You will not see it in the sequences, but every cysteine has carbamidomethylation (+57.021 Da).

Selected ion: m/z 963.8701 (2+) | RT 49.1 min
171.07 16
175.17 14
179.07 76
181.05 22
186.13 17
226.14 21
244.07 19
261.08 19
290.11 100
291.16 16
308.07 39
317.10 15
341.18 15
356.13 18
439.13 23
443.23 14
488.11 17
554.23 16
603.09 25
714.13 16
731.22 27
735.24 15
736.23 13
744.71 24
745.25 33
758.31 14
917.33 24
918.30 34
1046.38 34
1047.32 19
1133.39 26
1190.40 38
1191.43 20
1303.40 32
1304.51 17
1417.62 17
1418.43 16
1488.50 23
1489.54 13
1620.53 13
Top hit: KPDCDDWESGLNAMEC
Reliability: near certain
Other candidates: none
Modifications: only the fixed ones | Chemical formula: C77H115N21O31S3 | Calculated mass: 1925.7230 Da | Bonds covered: 12 of 15 | Source protein: Ferritin heavy chain (FTH1, P02794) | Location: 88-103 | Cleavage: one end was not made by the enzyme
Peak identities: y1+ (179.07), b2+ (226.14), y2-H2O+ (290.11), y2+ (308.07), b3+ (341.18), y3+ (439.13), b6-NH3+ (714.13), b6+ (731.22), b13++ (745.25), b7+ (917.33), b8+ (1046.38), b8+ 13C (1047.32), b9+ (1133.39), b10+ (1190.40), b10+ 13C (1191.43), b11+ (1303.40), b11+ 13C (1304.51), b12+ (1417.62), b12+ 13C (1418.43), b13+ (1488.50), b13+ 13C (1489.54)

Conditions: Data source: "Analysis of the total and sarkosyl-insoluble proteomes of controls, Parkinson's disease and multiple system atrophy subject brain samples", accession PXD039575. Source species: Homo sapiens. The study examines the protein composition of alpha-synuclein inclusions in Parkinson's disease and multiple system atrophy. Total solubilized and sarkosyl-insoluble extracts of post-mortem brain tissue from patients and control subjects were compared by label-free proteomics, which was also used to quantify alpha-synuclein in homogenates and insoluble pellets. Sample details: material: post-mortem brain tissue. Digestion enzyme: trypsin. MS instrument: Orbitrap Fusion Lumos | fragmentation: HCD. Low-resolution MS/MS; allow 0.5 m/z on fragment masses.